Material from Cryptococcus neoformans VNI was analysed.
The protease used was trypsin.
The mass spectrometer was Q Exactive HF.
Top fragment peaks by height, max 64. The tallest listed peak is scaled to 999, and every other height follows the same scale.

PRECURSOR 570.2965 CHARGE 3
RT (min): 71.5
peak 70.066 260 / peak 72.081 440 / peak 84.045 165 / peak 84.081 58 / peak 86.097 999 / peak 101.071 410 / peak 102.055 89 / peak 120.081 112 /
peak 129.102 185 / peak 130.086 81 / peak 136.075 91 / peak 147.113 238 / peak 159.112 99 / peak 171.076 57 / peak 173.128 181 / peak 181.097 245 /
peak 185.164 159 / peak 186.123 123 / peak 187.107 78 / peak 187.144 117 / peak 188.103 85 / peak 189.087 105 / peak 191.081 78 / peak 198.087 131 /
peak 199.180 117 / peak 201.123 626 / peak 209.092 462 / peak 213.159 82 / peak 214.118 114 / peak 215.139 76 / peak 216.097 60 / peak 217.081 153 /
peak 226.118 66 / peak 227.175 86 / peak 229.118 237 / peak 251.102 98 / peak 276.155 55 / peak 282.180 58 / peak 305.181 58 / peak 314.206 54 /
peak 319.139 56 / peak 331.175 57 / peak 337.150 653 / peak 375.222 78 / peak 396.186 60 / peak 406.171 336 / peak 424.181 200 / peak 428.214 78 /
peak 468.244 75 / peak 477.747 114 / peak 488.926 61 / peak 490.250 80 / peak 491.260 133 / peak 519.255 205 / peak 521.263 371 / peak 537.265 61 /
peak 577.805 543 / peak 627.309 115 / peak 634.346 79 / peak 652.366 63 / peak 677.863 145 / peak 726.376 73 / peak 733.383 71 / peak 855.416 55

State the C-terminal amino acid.
Lysine [K].

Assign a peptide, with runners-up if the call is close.
EPQSILSVEVHDVEK
How sure: 0.99

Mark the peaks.
86.097 [imm. L/I] | 337.150 [b3-H2O] | 201.123 [int. SI] | 577.805 [y10(2+)] | 209.092 [b2-H2O] | 72.081 [imm. V] | 101.071 [imm. Q] | 521.263 [y9(2+)] | 70.066 [imm. P] | 147.113 [y1] | 229.118 [int. VE] | 424.181 [b4-H2O] | 129.102 [y1-H2O] | 173.128 [int. SI-CO] | 84.045 [imm. E-H2O] | 677.863 [y12(2+)] | 198.087 [int. QS-H2O] | 199.180 [int. IL-CO] | 627.309 [y5] | 477.747 [y8(2+)] | 159.112 [int. SV-CO] | 102.055 [a1] | 227.175 [int. IL] | 188.103 [int. QS-CO] | 130.086 [y1-NH3] | 490.250 [y4] | 634.346 [y11(2+)] | 375.222 [y3] | 428.214 [y7(2+)] | 187.107 [int. SV] | 726.376 [y6] | 733.383 [y13-NH3(2+)] | 226.118 [int. PQ] | 537.265 [b5-H2O] | 216.097 [int. QS] | 84.081 [imm. K-NH3] | 276.155 [y2] | 855.416 [y7] | 314.206 [int. SIL]